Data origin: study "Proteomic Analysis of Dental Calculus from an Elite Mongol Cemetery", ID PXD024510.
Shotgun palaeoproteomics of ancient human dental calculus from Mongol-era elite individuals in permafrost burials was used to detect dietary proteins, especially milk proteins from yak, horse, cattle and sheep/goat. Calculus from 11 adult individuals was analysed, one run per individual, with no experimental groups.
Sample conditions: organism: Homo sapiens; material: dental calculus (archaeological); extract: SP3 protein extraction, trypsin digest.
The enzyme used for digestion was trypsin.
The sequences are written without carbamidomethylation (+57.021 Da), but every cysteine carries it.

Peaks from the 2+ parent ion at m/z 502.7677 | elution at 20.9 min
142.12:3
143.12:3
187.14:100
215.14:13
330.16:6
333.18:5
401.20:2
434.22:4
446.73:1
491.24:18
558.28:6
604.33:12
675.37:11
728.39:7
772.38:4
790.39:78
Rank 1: TIDAIGTGEK, favoured or TIDALGTGEK, outside chance
Neutral mass: 1003.521 Da
Fragment ions (top candidate):
142.12:3 = ?
143.12:3 = ?
187.14:100 = a2
215.14:13 = b2
330.16:6 = b3
333.18:5 = y3
401.20:2 = b4
434.22:4 = y4
446.73:1 = ?
491.24:18 = y5
558.28:6 = ?
604.33:12 = y6
675.37:11 = y7
728.39:7 = ?
772.38:4 = y8-H2O
790.39:78 = y8